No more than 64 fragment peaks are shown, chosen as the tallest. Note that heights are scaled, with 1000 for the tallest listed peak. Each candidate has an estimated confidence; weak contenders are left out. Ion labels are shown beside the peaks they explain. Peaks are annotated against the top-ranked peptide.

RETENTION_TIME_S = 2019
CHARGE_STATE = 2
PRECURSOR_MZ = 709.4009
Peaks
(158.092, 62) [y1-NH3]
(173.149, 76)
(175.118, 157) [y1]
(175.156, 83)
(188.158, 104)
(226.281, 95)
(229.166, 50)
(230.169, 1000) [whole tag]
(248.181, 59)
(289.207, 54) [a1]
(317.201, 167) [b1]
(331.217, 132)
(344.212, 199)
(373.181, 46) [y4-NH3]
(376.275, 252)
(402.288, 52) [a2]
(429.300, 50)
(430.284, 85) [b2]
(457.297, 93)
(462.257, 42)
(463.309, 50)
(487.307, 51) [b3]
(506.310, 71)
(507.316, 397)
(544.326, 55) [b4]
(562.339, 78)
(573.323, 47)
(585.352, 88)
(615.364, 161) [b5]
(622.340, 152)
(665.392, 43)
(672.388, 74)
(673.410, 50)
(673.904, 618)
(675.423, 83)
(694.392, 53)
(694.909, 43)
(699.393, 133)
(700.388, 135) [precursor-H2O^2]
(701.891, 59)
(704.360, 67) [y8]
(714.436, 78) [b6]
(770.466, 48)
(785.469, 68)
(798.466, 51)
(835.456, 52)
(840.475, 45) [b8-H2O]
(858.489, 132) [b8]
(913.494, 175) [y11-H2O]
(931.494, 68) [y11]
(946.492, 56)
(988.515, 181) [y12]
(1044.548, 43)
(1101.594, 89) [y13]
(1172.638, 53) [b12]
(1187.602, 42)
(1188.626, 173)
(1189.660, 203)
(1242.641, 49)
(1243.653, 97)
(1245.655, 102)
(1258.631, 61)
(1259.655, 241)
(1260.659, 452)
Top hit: (tmt)-SLGGAVGSVASGAR
ID confidence: almost certain, 99%
Calculated mass: 1416.7888 Da | Mass error: -1.1 ppm | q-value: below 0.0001 | Source protein: E3 ubiquitin-protein ligase ZNRF2 (ZNRF2, Q8NHG8) | Species: Homo sapiens | Residues the ladder does not order: G7-S8, V9-G12

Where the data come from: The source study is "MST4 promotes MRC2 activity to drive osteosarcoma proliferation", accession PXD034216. The sample derives from Homo sapiens. Sample details: strain: SaOS-2; material: osteosarcoma cells; tmt mix: MST4 overexpression and empty vector control, three replicates each. Proteolysis: trypsin. Run on Orbitrap Fusion, fragmented with HCD.